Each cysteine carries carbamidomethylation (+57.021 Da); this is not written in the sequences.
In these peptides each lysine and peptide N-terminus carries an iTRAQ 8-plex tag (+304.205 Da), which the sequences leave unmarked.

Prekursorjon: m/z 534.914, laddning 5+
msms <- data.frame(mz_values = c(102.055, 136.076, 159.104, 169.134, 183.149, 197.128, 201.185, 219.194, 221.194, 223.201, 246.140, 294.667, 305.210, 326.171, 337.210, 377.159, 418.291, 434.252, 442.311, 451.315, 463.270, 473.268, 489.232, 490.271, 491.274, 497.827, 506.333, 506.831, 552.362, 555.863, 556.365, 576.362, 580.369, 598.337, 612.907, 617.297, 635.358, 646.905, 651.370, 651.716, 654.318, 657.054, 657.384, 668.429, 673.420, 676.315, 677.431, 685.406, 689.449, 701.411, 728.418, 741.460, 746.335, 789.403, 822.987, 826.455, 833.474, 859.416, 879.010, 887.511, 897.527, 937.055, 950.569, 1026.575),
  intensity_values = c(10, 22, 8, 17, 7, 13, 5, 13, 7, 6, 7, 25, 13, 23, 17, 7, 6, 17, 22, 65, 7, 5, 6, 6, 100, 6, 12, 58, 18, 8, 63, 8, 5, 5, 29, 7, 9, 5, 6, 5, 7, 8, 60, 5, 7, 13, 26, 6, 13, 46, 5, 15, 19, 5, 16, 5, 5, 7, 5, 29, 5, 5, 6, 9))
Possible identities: {"EGPIPVEYQELVEKK": "very strong, 99%"}
Modifications: only the fixed ones | Calculated monoisotopic mass: 2669.5408 Da | Intensity explained: 71% | Cleavages seen: 13 of 14 | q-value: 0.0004 | Organism: Phaeodactylum tricornutum | Measured neutral mass: 2669.534 Da | Order not fixed by the main ion series: P3-I4
Fragment ions:
mz,ion
451.315,y1
442.311,y2++
506.831,y3++
556.365,y4++
612.907,y5++
677.431,y6++
741.460,y7++
822.987,y8++
887.511,y9++
937.055,y10++
657.384,y11+++
434.252,b1
491.274,b2
701.411,b4
897.527,b6
1026.575,b7
497.827,y3-H2O++
668.429,y6-H2O++
473.268,b2-H2O
673.420,a4
169.134,internal PV-CO
197.128,internal PV
326.171,internal PVE
489.232,internal PVEY
746.335,internal PVEYQE
102.055,immonium E
136.076,immonium Y
305.210,tag ion

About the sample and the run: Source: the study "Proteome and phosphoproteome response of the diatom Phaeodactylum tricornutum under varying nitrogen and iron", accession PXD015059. Sample origin: Phaeodactylum tricornutum. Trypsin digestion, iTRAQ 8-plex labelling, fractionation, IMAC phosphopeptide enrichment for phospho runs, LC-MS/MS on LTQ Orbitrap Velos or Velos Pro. Conditions of this sample: material: cells. Digestion protease: trypsin. Run on LTQ Orbitrap Velos.